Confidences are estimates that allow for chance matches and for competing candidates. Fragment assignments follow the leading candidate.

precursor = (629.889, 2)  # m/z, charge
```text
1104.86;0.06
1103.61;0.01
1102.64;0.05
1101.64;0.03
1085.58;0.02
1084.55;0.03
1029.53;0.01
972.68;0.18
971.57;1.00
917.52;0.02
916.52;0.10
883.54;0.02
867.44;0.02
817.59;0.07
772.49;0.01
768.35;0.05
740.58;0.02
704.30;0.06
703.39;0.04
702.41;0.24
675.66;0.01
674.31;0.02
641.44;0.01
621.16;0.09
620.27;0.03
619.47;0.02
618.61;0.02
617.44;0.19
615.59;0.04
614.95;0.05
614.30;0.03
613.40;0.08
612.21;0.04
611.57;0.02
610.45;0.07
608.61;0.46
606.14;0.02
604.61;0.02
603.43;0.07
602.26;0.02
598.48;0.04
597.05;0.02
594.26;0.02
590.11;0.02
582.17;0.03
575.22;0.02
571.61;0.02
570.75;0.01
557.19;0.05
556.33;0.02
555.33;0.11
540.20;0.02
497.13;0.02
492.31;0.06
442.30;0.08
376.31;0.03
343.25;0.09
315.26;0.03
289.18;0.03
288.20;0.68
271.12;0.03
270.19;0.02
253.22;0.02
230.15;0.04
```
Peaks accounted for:
| m/z | ion |
|---|---|
| 271.12 | y2-NH3 |
| 288.20 | y2 |
| 315.26 | a1 |
| 343.25 | b1 |
| 442.30 | b2 |
| 540.20 | y5-NH3 |
| 555.33 | b3 |
| 556.33 | b3 13C |
| 621.16 | prec-H2O^2+ |
| 702.41 | b4 |
| 703.39 | b4 13C |
| 704.30 | y6 |
| 817.59 | y7 |
| 916.52 | y8 |
| 917.52 | y8 13C |
| 971.57 | b7 |
| 972.68 | b7 13C |
| 1084.55 | b8 |
| 1085.58 | b8 13C |
Matches:
  [+229.1629]-LVLFPGDLR, probability 0.99
Modified residues: a TMT 6/10/11-plex tag on the N-terminus | Molecular formula: C57[13C]4H100N13[15N]O14 | Bond coverage: 6 of 8 | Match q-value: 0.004 | Organism: Homo sapiens | Specificity: one end was not made by the enzyme | Order not shown by the fragments: P5-D7

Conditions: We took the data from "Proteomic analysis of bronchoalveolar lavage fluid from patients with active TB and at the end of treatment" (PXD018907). Biological source: Homo sapiens. The sample: material: bronchoalveolar lavage fluid supernatant; mixed groups: active TB pretreatment and end of treatment in one TMT set; extract: albumin and IgG depleted, C18 StageTip fractionated peptides; fraction: fraction 7. Enzyme: trypsin. Instrument: Orbitrap Fusion Lumos, CID. The fragment scans are low resolution (about ±0.5 m/z).